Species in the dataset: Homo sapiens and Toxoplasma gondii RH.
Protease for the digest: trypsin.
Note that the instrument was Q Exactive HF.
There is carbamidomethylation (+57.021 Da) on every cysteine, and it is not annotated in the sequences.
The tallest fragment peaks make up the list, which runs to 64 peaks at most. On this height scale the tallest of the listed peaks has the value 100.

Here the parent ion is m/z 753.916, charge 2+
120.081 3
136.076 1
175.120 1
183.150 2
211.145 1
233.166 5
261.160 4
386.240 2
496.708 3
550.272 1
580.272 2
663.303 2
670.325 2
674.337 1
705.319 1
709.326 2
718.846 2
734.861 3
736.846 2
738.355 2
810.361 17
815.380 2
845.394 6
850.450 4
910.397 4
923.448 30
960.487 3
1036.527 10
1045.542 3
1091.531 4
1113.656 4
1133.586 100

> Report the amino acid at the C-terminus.
Arginine, symbol R.

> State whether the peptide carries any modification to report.
No modifications to list.

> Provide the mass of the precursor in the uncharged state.
1505.817 Da = 2 × (m/z − 1.00728).

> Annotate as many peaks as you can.
175.120 [y1] | 580.272 [y4] | 709.326 [y5] | 810.361 [y6] | 923.448 [y7] | 1036.527 [y8] | 1133.586 [y9] | 261.160 [b2] | 233.166 [a2] | 183.150 [int. IP-28] | 211.145 [int. IP] | 120.081 [imm. F]

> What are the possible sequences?
FLIPILTEEFER (very strong)

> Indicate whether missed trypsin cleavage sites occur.
None present.

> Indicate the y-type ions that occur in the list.
y1, y4, y5, y6, y7, y8 and y9.